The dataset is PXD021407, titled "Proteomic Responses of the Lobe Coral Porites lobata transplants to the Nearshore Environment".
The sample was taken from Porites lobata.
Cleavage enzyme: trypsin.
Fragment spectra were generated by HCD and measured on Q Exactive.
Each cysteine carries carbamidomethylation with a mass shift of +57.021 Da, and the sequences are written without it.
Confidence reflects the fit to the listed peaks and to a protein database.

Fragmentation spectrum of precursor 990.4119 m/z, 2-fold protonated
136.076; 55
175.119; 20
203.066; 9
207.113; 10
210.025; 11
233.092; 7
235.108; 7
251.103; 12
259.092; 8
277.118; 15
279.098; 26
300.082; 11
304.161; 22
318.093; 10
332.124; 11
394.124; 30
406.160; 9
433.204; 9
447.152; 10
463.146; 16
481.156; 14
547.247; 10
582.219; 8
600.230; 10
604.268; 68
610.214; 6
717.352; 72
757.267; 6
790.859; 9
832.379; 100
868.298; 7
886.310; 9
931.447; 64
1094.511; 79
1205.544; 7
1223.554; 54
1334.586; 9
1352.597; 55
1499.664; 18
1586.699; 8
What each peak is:
832.379 y(7)
1094.511 y(9)
717.352 y(6)
604.268 y(5)
931.447 y(8)
136.076 Imm-Y
1352.597 y(11)
1223.554 y(10)
394.124 b(3)
279.098 b(2)
304.161 y(2)
175.119 y(1)
1499.664 y(12)
463.146 b(4)-H2O
277.118 internal FE
481.156 b(4)
251.103 a(2)
300.082 internal DDS-H2O
547.247 y(4)
318.093 internal DDS
207.113 internal SF-CO
406.160 internal FEE
886.310 b(7)
433.204 y(3)
203.066 internal DS
1334.586 y(11)-H2O
1586.699 y(13)
259.092 internal EE
1205.544 y(10)-H2O
235.108 internal SF
868.298 b(7)-H2O
757.267 b(6)
610.214 b(5)-H2O
Assignment: YDDSFEEYVDLGNEER (99%)
Modified residues: none
Molecular formula: C85H118N20O35
Matched intensity: 93%
Backbone bonds with an ion: 14 of 15
Source protein: Uncharacterized protein (PLOB_00002557, A0ABN8N821)
Location: 58-73
Species: Porites lobata
Neutral mass: 1978.809 Da
Residues the ladder does not order: Y1-D2